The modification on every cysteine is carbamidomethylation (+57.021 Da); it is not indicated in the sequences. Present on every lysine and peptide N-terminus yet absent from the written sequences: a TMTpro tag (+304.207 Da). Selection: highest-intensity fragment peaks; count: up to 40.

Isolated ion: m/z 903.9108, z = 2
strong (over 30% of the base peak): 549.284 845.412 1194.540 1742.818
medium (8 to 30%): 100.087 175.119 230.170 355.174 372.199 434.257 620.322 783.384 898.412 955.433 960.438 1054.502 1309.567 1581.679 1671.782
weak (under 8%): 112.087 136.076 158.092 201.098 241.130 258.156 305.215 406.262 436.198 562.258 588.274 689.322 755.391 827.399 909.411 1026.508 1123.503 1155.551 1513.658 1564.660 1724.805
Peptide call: EDAYDGVTSENM(ox)R
Confidence: 99%
Modifications: oxidation on M12 | Theoretical neutral mass: 1805.8062 Da | Bonds covered: 10 of 12 | Protein: Transmembrane protein 106B (TMEM106B, Q9NUM4) | Location: 15-27 | Residues the ladder does not order: S9-E10, N11-M12
Assignments:
- R-17 immonium, 112.09
- Y immonium, 136.08
- y1-17, 158.09
- y1, 175.12
- y2-64, 258.16
- whole tag, 305.22
- y3-64, 372.20
- a1, 406.26
- b1, 434.26
- y3, 436.20
- b2, 549.28
- y5-64, 588.27
- b3, 620.32
- y6-64, 689.32
- a4, 755.39
- b4, 783.38
- y8-64, 845.41
- b5, 898.41
- y8, 909.41
- b6, 955.43
- y9-64, 960.44
- a7, 1026.51
- b7, 1054.50
- y10-64, 1123.50
- b8, 1155.55
- y11-64, 1194.54
- y12-64, 1309.57

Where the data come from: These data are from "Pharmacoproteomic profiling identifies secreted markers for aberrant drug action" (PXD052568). This one is from Homo sapiens. Recorded for this sample: strain: HepaRG. Proteolytic enzyme: trypsin.